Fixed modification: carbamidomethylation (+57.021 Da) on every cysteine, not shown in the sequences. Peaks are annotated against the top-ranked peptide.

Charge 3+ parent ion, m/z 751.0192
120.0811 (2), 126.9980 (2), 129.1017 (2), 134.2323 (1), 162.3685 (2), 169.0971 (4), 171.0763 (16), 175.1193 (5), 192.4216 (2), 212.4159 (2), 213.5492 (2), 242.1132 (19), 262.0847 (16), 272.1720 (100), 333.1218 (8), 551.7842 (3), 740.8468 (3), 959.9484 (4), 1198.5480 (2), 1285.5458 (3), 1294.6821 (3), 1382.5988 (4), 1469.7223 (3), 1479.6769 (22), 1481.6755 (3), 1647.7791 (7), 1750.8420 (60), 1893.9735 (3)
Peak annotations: 175.1193 (y1); 272.1720 (y2); 1469.7223 (y13); 1750.8420 (y16); 262.0847 (b2); 333.1218 (b3); 169.0971 (int AP); 120.0811 (imm(F))
Putative peptide: TCAPAPPSPTHGTVLDDFDPR
Reliability: 0.90
Modified residues: only the fixed ones | Calculated mass: 2250.0375 Da | Precursor error: -0.8 ppm

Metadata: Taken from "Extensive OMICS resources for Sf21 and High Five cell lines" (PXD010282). Species in the dataset: Spodoptera frugiperda and Trichoplusia ni. Sample conditions: strain: High Five; material: cells; extract: tryptic peptides, high pH reversed-phase prefractionated; method: MaxQuant Andromeda peak list, HCD FTMS. The proteins had been digested by trypsin. These are deconvoluted peaks, so an ion of higher charge, the precursor included, can appear at its 1+ m/z.